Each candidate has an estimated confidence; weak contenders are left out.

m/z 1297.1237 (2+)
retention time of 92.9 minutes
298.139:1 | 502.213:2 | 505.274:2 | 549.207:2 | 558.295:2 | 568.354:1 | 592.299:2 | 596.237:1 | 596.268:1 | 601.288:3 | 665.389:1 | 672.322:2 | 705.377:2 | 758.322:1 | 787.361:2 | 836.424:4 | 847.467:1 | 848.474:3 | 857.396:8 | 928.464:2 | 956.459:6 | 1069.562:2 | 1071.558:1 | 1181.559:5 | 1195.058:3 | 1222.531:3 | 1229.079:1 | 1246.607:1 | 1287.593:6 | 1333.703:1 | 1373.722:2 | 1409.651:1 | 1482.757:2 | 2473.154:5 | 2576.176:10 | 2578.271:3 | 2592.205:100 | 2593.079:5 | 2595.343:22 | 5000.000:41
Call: AEVSDVANAVLDNADC[Carbamidomethyl]IMLSGETAK (confidence 90%)
Mods: carbamidomethylation on C16
Calculated monoisotopic mass: 2592.2047 Da
Precursor error: +10.8 ppm
Cleavages seen: 10 of 24
Measured neutral mass: 2592.233 Da
Ion assignments: 502.21 = b5, 592.30 = y6, 601.29 = b6, 672.32 = b7, 705.38 = y7, 836.42 = y8, 857.40 = b9, 956.46 = b10, 1069.56 = b11, 1409.65 = y13

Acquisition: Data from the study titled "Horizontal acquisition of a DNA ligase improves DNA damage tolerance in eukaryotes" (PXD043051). The sample analysed here came from Adineta vaga. The protease here was trypsin. Instrument of acquisition: timsTOF Pro.